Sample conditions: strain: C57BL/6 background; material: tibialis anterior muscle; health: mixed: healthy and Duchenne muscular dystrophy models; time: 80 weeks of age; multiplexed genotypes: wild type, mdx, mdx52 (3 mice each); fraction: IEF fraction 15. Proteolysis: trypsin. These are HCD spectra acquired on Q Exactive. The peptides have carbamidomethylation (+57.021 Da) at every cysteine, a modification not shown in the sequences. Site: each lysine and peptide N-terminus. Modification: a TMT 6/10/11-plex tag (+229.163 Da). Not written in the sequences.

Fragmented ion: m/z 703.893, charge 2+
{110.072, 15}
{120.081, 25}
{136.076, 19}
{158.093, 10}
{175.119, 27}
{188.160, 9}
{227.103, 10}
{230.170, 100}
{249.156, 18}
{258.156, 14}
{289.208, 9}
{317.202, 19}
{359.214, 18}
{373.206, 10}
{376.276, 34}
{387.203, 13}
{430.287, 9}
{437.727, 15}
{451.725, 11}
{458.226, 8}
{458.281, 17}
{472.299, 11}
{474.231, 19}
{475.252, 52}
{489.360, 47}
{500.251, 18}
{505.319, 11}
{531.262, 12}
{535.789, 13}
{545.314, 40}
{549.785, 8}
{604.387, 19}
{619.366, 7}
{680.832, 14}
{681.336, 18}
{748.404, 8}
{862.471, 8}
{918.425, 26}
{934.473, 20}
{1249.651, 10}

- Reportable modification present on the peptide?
  No modification to report.

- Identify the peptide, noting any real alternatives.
  SLDEEDLK
Confidence: firm
Lower-ranked matches: none

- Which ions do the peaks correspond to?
  cleaved tag (230.170), a1 (289.208), b1 (317.202), y1 (376.276), b2 (430.287), y2 (489.360), b3 (545.314), y3 (604.387), y5 (862.471), b6 (918.425)

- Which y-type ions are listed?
  y1, y2, y3 and y5.

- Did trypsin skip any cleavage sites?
  Missed sites: 0.